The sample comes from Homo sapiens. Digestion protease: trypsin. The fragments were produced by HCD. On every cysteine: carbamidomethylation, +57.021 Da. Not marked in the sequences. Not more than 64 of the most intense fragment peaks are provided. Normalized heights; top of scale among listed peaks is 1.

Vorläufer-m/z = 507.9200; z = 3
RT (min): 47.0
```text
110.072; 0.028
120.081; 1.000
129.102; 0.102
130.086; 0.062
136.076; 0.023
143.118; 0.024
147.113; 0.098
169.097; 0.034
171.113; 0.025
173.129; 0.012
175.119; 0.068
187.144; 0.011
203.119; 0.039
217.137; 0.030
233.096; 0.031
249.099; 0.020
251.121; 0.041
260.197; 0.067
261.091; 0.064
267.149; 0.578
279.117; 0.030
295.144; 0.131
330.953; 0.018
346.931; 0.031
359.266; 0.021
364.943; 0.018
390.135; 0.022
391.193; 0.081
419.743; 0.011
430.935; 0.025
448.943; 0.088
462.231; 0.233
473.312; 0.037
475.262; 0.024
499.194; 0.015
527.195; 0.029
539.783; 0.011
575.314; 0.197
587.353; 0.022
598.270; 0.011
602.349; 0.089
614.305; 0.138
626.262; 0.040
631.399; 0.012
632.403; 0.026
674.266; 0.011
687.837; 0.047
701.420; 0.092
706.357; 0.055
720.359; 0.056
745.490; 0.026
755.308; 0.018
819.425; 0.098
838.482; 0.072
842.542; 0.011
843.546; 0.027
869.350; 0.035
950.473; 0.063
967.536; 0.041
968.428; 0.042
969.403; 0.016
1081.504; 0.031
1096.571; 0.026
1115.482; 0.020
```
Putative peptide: FFMEQ[Deamidated]HVENVIK
Estimated probability: 50%
Other possibilities: FFMEQ[Deamidated]HVENVLK - 50%
The I/L forms fit the peaks equally well.
Observed mass: 1520.738 Da
Fragment annotation for the leading candidate:
mz,ion
110.072,imm(H)
120.081,imm(F)
129.102,y1-H2O
130.086,y1-NH3
147.113,y1
233.096,internal ME-CO
251.121,internal FM-CO
260.197,y2
261.091,internal ME
267.149,a2
279.117,internal FM
295.144,b2
359.266,y3
390.135,internal MEQ[Deamidated]
419.743,y7 2+
473.312,y4
475.262,y8-H2O 2+
527.195,internal MEQ[Deamidated]H
539.783,y9-H2O 2+
602.349,y5
614.305,y10 2+
687.837,y11 2+
701.420,y6
838.482,y7
967.536,y8
1096.571,y9